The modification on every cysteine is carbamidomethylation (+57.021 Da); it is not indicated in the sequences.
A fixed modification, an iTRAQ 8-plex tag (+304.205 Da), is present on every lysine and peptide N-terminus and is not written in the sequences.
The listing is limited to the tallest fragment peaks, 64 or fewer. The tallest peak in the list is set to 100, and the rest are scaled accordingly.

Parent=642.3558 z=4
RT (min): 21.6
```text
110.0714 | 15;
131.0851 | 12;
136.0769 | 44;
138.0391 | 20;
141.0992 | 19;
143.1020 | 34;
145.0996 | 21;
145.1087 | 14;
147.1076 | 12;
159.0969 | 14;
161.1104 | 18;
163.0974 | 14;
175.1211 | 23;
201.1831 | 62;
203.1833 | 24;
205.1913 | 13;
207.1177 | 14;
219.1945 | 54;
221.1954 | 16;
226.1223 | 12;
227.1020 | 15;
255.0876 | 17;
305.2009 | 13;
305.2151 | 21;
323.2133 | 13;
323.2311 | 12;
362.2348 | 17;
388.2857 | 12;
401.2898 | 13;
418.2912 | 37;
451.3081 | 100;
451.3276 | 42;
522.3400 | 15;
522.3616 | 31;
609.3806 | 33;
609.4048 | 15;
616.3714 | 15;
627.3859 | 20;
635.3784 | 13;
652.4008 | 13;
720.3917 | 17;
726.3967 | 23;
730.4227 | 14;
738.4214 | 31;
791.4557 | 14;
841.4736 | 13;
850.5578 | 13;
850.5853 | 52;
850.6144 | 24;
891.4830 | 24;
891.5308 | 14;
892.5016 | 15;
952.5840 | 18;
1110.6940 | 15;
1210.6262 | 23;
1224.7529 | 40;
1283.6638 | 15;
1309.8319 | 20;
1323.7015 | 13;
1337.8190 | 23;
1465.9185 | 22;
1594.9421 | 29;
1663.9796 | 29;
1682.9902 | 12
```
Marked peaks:
- y1 +K, 451.31
- y2 +A, 522.36
- y3 +S, 609.38
- y3++, 305.20
- y4 +E, 738.42
- b1 +L, 418.29
- b2 +K, 850.59
- b4 +PY, 1110.69
- b6 +GG, 1224.75
- b7 +L, 1337.82
- b8 +Q, 1465.92
- b9 +E, 1594.94
- b10++ +S, 841.47
- b10-H2O, 1663.98
- a7, 1309.83
- Imm-Y, 136.08
Best hit: LKPYGGLQESFESAK [0.99]
Chemical formula: C96[13C]21H188N27[15N]3O33; Precursor mass error: -24.5 ppm; Matched intensity: 37%; Cleavages seen: 12 of 14; Order not fixed by the main ion series: P3-Y4

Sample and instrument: This sample is of Arachis hypogaea origin. Recorded for this sample: run type: fraction series; material: shell; extract: high-pH reversed-phase peptide fraction; itraq channels: mixed treatment conditions. Digest: trypsin. For these measurements the instrument was TripleTOF 5600.